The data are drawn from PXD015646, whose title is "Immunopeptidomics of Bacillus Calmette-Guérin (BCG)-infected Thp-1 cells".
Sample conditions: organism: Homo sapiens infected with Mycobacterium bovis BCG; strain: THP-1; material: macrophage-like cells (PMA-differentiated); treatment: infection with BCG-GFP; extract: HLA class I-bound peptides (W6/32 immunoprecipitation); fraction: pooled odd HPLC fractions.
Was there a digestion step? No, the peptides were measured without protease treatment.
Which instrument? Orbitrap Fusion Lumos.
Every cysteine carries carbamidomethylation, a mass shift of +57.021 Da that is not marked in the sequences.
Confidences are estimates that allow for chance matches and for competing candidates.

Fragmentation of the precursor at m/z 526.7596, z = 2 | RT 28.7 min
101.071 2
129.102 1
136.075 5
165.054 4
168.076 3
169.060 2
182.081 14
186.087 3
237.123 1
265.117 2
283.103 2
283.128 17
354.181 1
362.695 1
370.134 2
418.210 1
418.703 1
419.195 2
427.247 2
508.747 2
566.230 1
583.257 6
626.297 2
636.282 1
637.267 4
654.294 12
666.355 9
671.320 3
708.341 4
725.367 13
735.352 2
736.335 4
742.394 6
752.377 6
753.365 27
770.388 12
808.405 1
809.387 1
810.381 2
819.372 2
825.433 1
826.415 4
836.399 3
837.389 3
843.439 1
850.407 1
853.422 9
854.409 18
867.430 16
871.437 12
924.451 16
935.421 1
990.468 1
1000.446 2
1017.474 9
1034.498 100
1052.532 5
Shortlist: {"QGNSGRAVTY": "99%"}
Theoretical neutral mass: 1051.5047 Da
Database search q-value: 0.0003
Source protein: Urokinase plasminogen activator surface receptor (PLAUR, Q03405)
Observed mass: 1051.505 Da
Assignments: 753.37 (b8-NH3+), 854.41 (b9-NH3+), 283.13 (y2+), 924.45 (y9+), 867.43 (y8+), 182.08 (y1+), 871.44 (b9+), 654.29 (b7-NH3+), 770.39 (b8+), 853.42 (b9-H2O+), 666.36 (y6+), 742.39 (a8+), 752.38 (b8-H2O+), 583.26 (b6-NH3+), 136.08 (imm. Y), 671.32 (b7+), 168.08 (b2-H2O+), 186.09 (b2+), 265.12 (y2-H2O+), 283.10 (b3-NH3+), 169.06 (b2-NH3+), 101.07 (a1+), 370.13 (b4-NH3+), 850.41 (y8-NH3+), 843.44 (a9+)